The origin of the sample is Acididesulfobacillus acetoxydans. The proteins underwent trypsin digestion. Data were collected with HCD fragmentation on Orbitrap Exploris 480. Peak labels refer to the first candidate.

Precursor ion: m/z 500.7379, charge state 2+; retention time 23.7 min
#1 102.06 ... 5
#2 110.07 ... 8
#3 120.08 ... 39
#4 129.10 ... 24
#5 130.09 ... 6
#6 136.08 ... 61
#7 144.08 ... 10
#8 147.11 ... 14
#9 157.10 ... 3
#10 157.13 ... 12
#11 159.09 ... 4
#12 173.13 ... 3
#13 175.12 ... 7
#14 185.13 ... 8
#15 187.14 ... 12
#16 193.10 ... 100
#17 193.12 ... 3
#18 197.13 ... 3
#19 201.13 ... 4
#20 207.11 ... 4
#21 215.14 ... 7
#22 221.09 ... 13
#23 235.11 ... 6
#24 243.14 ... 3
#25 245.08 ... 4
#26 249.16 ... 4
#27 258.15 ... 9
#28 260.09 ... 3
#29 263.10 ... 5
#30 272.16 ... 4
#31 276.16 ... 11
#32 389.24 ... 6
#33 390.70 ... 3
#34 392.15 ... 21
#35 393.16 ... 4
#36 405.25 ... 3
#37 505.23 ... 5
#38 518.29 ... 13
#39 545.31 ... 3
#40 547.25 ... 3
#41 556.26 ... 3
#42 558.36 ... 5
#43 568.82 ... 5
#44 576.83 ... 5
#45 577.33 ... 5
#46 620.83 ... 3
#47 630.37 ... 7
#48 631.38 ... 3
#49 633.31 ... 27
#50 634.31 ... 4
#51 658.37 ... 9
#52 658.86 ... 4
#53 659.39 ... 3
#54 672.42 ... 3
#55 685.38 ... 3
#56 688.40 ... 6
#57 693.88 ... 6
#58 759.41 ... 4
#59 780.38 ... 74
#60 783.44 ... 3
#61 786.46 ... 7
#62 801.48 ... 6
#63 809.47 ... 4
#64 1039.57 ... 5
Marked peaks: a2+ at 193.10 | y6+ at 780.38 | imm. Y at 136.08 | imm. F at 120.08 | y5+ at 633.31 | y1-H2O+ at 129.10 | int FDE at 392.15 | y1+ at 147.11 | y4+ at 518.29 | b2+ at 221.09 | y2+ at 276.16 | y2-H2O+ at 258.15 | int EI-CO at 215.14 | y1-NH3+ at 130.09 | y3+ at 389.24 | int FD-CO at 235.11 | int FDEI at 505.23 | int FD at 263.10 | imm. E at 102.06 | int DE at 245.08 | int EI at 243.14 | y6++ at 390.70
Top hit: GYFDEIEK (confident, 99%)
PTMs: none
Chemical formula: C46H65N9O16
Share of listed intensity explained: 69%
Cleavages seen: 6 of 7
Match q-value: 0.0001
Protein match: Amino acid transporter (DEACI_2874, A0A8S0XZ45)
Protein's organism: Acididesulfobacillus acetoxydans
Observed mass: 999.461 Da
Residues the ladder does not order: G1-Y2